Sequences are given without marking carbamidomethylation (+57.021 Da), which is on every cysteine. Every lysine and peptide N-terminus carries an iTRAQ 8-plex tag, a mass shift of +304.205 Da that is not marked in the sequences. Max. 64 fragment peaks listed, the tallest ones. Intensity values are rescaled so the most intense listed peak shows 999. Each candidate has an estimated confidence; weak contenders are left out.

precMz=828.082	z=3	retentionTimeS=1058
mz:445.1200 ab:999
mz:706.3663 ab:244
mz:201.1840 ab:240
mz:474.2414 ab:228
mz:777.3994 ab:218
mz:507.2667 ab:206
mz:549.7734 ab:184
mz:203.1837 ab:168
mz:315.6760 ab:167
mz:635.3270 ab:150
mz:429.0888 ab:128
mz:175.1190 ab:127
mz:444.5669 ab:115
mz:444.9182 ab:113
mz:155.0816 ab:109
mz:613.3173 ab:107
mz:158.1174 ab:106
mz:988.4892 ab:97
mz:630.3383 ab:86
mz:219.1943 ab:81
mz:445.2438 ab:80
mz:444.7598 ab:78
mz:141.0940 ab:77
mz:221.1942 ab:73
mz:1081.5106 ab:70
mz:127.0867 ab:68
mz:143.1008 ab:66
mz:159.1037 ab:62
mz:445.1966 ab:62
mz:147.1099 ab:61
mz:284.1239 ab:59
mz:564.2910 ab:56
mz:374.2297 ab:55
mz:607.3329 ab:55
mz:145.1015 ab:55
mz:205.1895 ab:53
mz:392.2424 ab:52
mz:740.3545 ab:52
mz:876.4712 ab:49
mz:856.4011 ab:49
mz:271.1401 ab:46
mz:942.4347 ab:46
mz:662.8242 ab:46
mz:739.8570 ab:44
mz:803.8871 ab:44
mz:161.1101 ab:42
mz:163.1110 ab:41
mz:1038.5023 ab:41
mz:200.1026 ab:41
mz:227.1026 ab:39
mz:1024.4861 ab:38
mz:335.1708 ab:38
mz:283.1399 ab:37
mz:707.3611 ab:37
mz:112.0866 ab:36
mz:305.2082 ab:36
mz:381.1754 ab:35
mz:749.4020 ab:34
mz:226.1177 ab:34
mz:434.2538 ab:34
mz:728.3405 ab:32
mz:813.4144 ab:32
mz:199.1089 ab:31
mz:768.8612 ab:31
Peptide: SDGAAAVAGPGPEGPAGADRGGAGGR, 99%
Modified residues: only the fixed ones
Molecular formula: C94[13C]7H164N35[15N]O37
Theoretical neutral mass: 2481.2263 Da
Matched intensity: 46%
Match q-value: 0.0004
Protein match: XK-related protein 7 (Xkr7, Q5GH56)
Measured neutral mass: 2481.224 Da
Fragment matches: imm. R-NH3 at 112.0866, y1 at 175.1190, int GAA at 200.1026, int AGP at 226.1177, int GAAA at 271.1401, int AGPG at 283.1399, int GPE at 284.1239, whole tag at 305.2082, y7²⁺ at 315.6760, int PGPE at 381.1754, b1 at 392.2424, y6 at 474.2414, b2 at 507.2667, y13²⁺ at 549.7734, b3 at 564.2910, a4 at 607.3329, y7-NH3 at 613.3173, y7 at 630.3383, b4 at 635.3270, y15²⁺ at 662.8242, b5 at 706.3663, b5+i at 707.3611, y8-NH3 at 728.3405, y17²⁺ at 739.8570, y17²⁺+i at 740.3545, a6 at 749.4020, b6 at 777.3994, y19²⁺ at 803.8871, y10-NH3 at 856.4011, b7 at 876.4712, y24²⁺ at 988.4892, y12-NH3 at 1024.4861, y13-NH3 at 1081.5106

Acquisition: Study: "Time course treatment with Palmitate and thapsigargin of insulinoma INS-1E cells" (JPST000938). The sample under study is from Rattus rattus. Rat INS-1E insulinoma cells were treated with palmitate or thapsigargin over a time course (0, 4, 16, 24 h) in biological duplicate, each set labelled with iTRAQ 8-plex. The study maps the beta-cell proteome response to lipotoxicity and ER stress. The sample: material: INS-1E insulinoma cells; strain: INS-1E. Proteins were digested with trypsin. Fragment spectra were generated by HCD and measured on LTQ Orbitrap Velos.